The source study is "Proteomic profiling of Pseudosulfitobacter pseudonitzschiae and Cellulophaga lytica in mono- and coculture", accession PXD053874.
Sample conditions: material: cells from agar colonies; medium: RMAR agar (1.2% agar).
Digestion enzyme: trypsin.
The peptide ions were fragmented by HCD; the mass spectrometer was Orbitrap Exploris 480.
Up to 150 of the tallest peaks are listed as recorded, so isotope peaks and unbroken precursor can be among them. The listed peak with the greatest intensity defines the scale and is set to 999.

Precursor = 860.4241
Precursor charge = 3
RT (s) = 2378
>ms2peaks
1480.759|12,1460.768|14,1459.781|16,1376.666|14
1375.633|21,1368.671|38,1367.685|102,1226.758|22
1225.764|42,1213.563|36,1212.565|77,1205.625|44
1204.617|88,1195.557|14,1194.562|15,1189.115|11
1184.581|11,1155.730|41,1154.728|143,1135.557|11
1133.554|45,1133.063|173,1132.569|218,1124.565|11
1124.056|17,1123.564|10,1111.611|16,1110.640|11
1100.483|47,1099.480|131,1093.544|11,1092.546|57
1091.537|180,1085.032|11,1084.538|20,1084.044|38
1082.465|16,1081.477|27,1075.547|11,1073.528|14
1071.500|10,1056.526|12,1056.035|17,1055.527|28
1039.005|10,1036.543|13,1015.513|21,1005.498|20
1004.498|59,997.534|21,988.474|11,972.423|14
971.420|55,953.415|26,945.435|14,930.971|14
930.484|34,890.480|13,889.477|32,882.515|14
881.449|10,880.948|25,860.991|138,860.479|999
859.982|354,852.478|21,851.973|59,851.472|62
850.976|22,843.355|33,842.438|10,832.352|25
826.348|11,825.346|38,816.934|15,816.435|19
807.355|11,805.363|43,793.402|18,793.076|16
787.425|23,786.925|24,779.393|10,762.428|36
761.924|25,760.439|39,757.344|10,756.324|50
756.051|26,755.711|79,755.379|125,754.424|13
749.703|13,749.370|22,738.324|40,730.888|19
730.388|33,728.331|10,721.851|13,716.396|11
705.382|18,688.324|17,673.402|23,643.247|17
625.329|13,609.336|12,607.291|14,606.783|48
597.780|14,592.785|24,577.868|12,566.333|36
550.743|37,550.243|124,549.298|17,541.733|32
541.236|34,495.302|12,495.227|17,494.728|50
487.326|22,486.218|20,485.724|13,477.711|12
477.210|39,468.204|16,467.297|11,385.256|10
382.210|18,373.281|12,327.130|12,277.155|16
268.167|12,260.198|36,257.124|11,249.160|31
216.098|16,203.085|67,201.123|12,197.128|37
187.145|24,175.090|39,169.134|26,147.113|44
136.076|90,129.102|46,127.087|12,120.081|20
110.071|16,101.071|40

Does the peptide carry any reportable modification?
No, none.

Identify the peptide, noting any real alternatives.
EFDHNLSQQIYLSDESWNIIK (prob. 99%)

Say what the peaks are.
y1 +K = 147.113, y2 +I = 260.198, y3 +I = 373.281, y3++ = 187.145, y4 +N = 487.326, y5 +W = 673.402, y6 +S = 760.439, y7 +E = 889.477, y8 +D = 1004.498, y9 +S = 1091.537, y10 +L = 1204.617, y11 +Y = 1367.685, y12 +I = 1480.759, b5 = 643.247, b6 +L = 756.324, b7 +S = 843.355, b8 +Q = 971.420, b8++ = 486.218, b9 +Q = 1099.480, b9++ = 550.243, b10 +I = 1212.565, b10++ = 606.783, b11 +Y = 1375.633, b11++ = 688.324, y1-H2O = 129.102, y9-H2O = 1073.528, b6-H2O = 738.324, b7-H2O = 825.346, b8-H2O = 953.415, b8-H2O++ = 477.210, b9-H2O = 1081.477, b9-NH3 = 1082.465, b9-H2O++ = 541.236, b10-H2O = 1194.562, b10-H2O++ = 597.780, a6 = 728.331, int LS = 201.123, int SQ = 216.098, int IY-CO = 249.160, int QQ = 257.124, int IY = 277.155, imm(Q) = 101.071, imm(H) = 110.071, imm(F) = 120.081, imm(Y) = 136.076, b8-H2O++ iso1 = 477.711, b9-H2O++ iso1 = 541.733, b9++ iso1 = 550.743, b7-H2O iso1 = 826.348, y7 iso1 = 890.480, b8 iso1 = 972.423, y8 iso1 = 1005.498, y9 iso1 = 1092.546, y9 iso2 = 1093.544, b9 iso1 = 1100.483, b10-H2O iso1 = 1195.557, y10 iso1 = 1205.625, b10 iso1 = 1213.563

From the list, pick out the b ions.
b5, b6, b7, b8, b9, b10 and b11.

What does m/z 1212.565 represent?
The annotation at m/z 1212.565 is b10, which stands for the first 10 residues (EFDHNLSQQI), charge 1+.